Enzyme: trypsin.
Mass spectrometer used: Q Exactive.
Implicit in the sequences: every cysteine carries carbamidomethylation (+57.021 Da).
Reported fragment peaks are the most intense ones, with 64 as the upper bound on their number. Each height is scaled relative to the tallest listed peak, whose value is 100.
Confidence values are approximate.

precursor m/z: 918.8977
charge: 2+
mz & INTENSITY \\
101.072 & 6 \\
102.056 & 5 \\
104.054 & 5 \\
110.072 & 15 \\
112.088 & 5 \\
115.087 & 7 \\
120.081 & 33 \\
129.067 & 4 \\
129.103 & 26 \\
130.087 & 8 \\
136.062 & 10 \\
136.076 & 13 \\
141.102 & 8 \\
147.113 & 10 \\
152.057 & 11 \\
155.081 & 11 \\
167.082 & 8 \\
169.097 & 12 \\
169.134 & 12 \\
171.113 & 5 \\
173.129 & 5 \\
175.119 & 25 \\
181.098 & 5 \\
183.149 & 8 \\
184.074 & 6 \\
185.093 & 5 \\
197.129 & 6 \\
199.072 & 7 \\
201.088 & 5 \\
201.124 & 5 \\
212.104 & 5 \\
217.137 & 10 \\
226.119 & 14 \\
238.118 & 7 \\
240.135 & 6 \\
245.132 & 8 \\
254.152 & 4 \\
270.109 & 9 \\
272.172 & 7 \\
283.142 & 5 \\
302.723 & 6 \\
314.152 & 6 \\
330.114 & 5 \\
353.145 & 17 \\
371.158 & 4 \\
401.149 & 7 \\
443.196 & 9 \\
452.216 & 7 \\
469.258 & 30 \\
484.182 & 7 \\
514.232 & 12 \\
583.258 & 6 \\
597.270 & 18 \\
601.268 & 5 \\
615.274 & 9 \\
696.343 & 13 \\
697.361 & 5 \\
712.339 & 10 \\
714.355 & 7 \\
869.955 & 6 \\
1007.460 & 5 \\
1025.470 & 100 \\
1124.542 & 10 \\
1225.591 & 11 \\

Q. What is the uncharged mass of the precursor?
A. 1835.781 Da = 2 × (m/z − 1.00728).

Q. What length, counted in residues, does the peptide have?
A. A total of 16 residues.

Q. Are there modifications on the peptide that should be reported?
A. Yes. To report: phosphorylation on S3.

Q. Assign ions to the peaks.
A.
175.119 → y_1+ +R
469.258 → y_3+ +FF
712.339 → y_6+ +AGD
1025.470 → y_9+ +PSE
1124.542 → y_10+ +V
1225.591 → y_11+ +T
245.132 → b_2+ +LM
1007.460 → y_9-H2O+
314.152 → b_3-H3PO4+
443.196 → b_4-H3PO4+
514.232 → b_5-H3PO4+
615.274 → b_6-H3PO4+
714.355 → b_7-H3PO4+
217.137 → a_2+
101.072 → internal AG-CO
129.067 → internal AG
167.082 → internal PS-H2O
169.134 → internal VP-CO
173.129 → internal TV-CO
185.093 → internal PS
197.129 → internal VP
201.088 → internal EA
201.124 → internal TV
102.056 → E immonium
104.054 → M immonium
112.088 → R-NH3 immonium
120.081 → F immonium

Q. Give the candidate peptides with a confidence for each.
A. LMS[+79.9663]EATVPSEAGDFFR
Confidence: 98%

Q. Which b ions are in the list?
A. b2.

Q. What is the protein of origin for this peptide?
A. Phospholipid metabolism enzyme regulator (NCU08961, V5IMV5), residues 333 to 348.